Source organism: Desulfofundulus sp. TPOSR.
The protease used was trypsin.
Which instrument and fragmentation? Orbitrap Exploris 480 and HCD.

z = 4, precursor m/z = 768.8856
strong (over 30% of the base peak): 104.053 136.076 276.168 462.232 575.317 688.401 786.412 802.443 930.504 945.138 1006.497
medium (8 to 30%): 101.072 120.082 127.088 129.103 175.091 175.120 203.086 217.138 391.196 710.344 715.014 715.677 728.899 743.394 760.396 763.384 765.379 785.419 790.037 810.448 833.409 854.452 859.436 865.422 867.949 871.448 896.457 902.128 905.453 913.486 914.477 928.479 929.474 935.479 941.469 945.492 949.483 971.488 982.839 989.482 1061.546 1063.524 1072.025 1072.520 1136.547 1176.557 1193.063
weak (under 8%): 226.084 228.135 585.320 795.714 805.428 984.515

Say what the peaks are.
175.120 = y1 +R; 276.168 = y2 +T; 391.196 = y3 +D; 462.232 = y4 +A; 575.317 = y5 +L; 688.401 = y6 +L; 802.443 = y7 +N; 930.504 = y8 +Q; 1061.546 = y9 +M; 203.086 = b2 +AM; 743.394 = b7; 871.448 = b8 +Q; 928.479 = b9 +G; 728.899 = b14^2; 786.412 = b15^2 +D; 867.949 = b16^2 +Y; 949.483 = b17^2 +Y; 1006.497 = b18^2 +N; 1072.025 = b19^2 +M; 715.014 = b19^3; 1193.063 = b21^2 +QN; 795.714 = b21^3; 833.409 = b22^3 +L; 785.419 = y7-NH3; 913.486 = y8-NH3; 859.436 = b16-NH3^2; 175.091 = a2; 228.135 = int. NL; 101.072 = Imm-Q; 104.053 = Imm-M; 136.076 = Imm-Y; 929.474 = b9 13C; 1072.520 = b19^2 13C

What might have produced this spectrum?
* AMAEALRQGKLGVMDYYNMQNLLADTR, probability 0.99

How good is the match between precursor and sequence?
Expected m/z 768.8820; deviation +4.6 ppm.

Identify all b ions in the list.
b2, b7, b8, b9, b14, b15, b16, b17, b18, b19, b21 and b22.